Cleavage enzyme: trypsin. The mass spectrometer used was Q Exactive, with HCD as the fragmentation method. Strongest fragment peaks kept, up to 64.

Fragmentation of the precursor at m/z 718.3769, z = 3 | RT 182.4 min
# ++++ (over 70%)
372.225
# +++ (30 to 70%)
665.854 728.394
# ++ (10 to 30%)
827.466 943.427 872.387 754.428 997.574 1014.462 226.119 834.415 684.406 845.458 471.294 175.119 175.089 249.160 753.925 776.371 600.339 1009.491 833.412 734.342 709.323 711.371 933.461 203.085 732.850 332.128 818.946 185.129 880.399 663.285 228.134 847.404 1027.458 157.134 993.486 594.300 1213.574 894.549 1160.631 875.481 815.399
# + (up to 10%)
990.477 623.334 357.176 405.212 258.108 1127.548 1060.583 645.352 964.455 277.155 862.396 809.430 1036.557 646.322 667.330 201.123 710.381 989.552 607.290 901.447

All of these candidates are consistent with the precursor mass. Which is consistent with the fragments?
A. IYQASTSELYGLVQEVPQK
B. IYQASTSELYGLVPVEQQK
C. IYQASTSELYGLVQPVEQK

Answer: A

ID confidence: firm
Peak labels: 372.23 is y3 | 471.29 is y4 | 600.34 is y5 | 728.39 is y6 | 827.47 is y7 | 997.57 is y9 | 1160.63 is y10 | 277.16 is b2 | 405.21 is b3 | 880.40 is b8 | 993.49 is b9 | 1213.57 is b11 | 710.38 is y6-H2O | 711.37 is y6-NH3 | 646.32 is b6-H2O | 734.34 is b7-NH3 | 862.40 is b8-H2O | 249.16 is a2 | 357.18 is internal VQE